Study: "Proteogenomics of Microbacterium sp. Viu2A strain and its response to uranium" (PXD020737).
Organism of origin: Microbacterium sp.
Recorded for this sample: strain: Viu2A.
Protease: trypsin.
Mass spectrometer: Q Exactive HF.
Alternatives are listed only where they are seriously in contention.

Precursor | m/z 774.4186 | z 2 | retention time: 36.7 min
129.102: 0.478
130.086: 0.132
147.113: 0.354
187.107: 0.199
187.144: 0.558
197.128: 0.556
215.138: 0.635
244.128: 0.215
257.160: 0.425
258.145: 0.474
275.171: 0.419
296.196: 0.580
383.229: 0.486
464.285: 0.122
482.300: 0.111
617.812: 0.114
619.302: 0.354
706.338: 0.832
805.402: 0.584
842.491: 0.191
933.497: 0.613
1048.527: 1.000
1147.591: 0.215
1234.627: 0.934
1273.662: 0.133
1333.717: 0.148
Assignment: LTVSVDKVSGSAEQK
Confidence: 99%
Monoisotopic mass: 1546.8203 Da
Precursor mass error: +1.5 ppm
Neutral mass: 1546.823 Da
Residues the ladder does not order: L1-T2, G10-E13
Ions assigned:
129.102: 0.478 = y1-H2O
130.086: 0.132 = y1-NH3
147.113: 0.354 = y1
187.107: 0.199 = internal VS
187.144: 0.558 = a2
197.128: 0.556 = b2-H2O
215.138: 0.635 = b2
244.128: 0.215 = internal DK
257.160: 0.425 = y2-H2O
258.145: 0.474 = y2-NH3
275.171: 0.419 = y2
296.196: 0.580 = b3-H2O
383.229: 0.486 = b4-H2O
464.285: 0.122 = n/a
482.300: 0.111 = b5-H2O
617.812: 0.114 = y12 2+
619.302: 0.354 = y6
706.338: 0.832 = y7
805.402: 0.584 = y8
842.491: 0.191 = b8
933.497: 0.613 = y9
1048.527: 1.000 = y10
1147.591: 0.215 = y11
1234.627: 0.934 = y12
1273.662: 0.133 = b13
1333.717: 0.148 = n/a